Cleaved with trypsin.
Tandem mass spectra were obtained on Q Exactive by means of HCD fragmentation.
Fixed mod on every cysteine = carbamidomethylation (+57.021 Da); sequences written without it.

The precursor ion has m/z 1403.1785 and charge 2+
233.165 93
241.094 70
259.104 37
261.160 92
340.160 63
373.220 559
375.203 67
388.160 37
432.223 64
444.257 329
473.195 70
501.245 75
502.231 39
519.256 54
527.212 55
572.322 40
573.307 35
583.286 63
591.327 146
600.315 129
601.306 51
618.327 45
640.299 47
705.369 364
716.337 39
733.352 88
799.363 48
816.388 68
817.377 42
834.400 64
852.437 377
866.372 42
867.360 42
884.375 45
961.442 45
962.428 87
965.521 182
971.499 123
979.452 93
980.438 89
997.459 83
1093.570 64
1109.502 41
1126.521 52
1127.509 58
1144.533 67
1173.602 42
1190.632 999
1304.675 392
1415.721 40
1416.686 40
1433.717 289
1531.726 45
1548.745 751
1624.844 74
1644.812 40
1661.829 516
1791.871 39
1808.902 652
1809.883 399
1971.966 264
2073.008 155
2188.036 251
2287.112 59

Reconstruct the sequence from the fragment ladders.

The precursor m/z of 1403.1785 at charge 2+ translates to a neutral mass of 2804.342 Da.

y series, read from the C-terminus, starting from water plus a proton (19.018):
y 373.220: +354.202 = an unassigned stretch
y 444.257: +71.037 = A
y 591.327: +147.070 = F
y 705.369: +114.042 = N
y 852.437: +147.068 = F
y 965.521: +113.084 = L/I
y 1093.570: +128.049 = Q
y 1190.632: +97.062 = P
y 1304.675: +114.043 = N
y 1433.717: +129.042 = E
y 1548.745: +115.028 = D
y 1661.829: +113.084 = L/I
y 1808.902: +147.073 = F
y 1971.966: +163.064 = Y
y 2073.008: +101.042 = T
y 2188.036: +115.028 = D
y 2287.112: +99.076 = V
The whole peptide (MH+) lies 518.24 above the last y ion, matching an unassigned stretch

b ladder as read from the N-terminus, with a proton (1.007) as the base:
b2 261.160: +260.153 = a gap consistent with F + L/I
b3 375.203: +114.043 = N
b4 432.223: +57.020 = G
b5 519.256: +87.033 = S
b6 618.327: +99.071 = V
b7 733.352: +115.025 = D
b8 834.400: +101.048 = T
b9 997.459: +163.059 = Y
b10 1144.533: +147.074 = F

Combined: [gap 260.153]NGSVDTYFLDENPQLFNFA[gap 354.202]. These steps give only the mass of each gap. L = Leu or Ile.

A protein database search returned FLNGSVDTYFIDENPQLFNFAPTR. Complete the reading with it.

The gap of 260.153 is FL, calculated 260.152.
The gap of 354.202 is PTR, calculated 354.202.
The peptide's calculated mass is 2804.345 Da.

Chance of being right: 99%
Annotation:
y10+ 1190.632
y13+ 1548.745
y15+ 1808.902
y3+ 373.220
y14+ 1661.829
y11+ 1304.675
y7+ 852.437
y6+ 705.369
y4+ 444.257
y12+ 1433.717
y16+ 1971.966
y18+ 2188.036
y8+ 965.521
y17+ 2073.008
y5+ 591.327
b6-H2O+ 600.315
b9-H2O+ 979.452
a2+ 233.165
b2+ 261.160
b9-NH3+ 980.438
b7+ 733.352
b9+ 997.459
b5-H2O+ 501.245
internal NGS-H2O 241.094
b8-H2O+ 816.388
b3+ 375.203
b10+ 1144.533
b4+ 432.223
b8+ 834.400
y9+ 1093.570
internal NPQ 340.160
y19+ 2287.112
b10-NH3+ 1127.509
internal DTYF 527.212
b5+ 519.256
b10-H2O+ 1126.521
b6+ 618.327
y13-NH3+ 1531.726
y10-NH3+ 1173.602
b8-NH3+ 817.377
y14-NH3+ 1644.812
y12-NH3+ 1416.686
y15-NH3+ 1791.871
b5-NH3+ 502.231
internal NGS 259.104